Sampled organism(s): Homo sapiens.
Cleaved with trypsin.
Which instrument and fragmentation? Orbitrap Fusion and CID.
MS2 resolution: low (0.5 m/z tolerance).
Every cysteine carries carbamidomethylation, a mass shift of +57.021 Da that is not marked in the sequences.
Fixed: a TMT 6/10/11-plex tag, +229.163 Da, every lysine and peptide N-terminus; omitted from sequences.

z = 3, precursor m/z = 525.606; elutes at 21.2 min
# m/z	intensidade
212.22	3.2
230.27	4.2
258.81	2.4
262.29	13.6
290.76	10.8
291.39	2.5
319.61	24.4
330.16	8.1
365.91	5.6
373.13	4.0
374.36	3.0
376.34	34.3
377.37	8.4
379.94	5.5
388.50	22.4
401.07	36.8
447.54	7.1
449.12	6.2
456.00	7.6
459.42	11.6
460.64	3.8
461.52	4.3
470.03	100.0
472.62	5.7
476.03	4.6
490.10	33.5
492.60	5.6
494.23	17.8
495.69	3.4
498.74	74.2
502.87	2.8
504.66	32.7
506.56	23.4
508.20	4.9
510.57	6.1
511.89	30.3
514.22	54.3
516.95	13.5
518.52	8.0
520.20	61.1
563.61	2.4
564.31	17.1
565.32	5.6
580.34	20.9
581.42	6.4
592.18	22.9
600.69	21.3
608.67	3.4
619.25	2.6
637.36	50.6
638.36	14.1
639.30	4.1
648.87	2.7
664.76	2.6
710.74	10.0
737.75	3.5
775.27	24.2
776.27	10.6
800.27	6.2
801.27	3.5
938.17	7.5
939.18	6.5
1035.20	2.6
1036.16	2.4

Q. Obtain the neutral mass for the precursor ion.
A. M = (m/z − 1.00728) × 3 = 1573.796 Da.

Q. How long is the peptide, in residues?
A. A total of 10 residues.

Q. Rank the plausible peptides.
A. YGNPNYGGM(+15.99)K
Confidence: 0.99

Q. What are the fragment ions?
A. 376.34 = y1 | 262.29 = y2(2+) | 580.34 = y3 | 290.76 = y3(2+) | 637.36 = y4 | 401.07 = y5(2+) | 506.56 = y7(2+) | 592.18 = y9(2+) | 564.31 = b3 | 775.27 = b5 | 388.50 = b5(2+) | 470.03 = b6(2+) | 498.74 = b7(2+) | 600.69 = b9(2+) | 377.37 = y1 isotope | 565.32 = b3 isotope | 581.42 = y3 isotope | 638.36 = y4 isotope | 776.27 = b5 isotope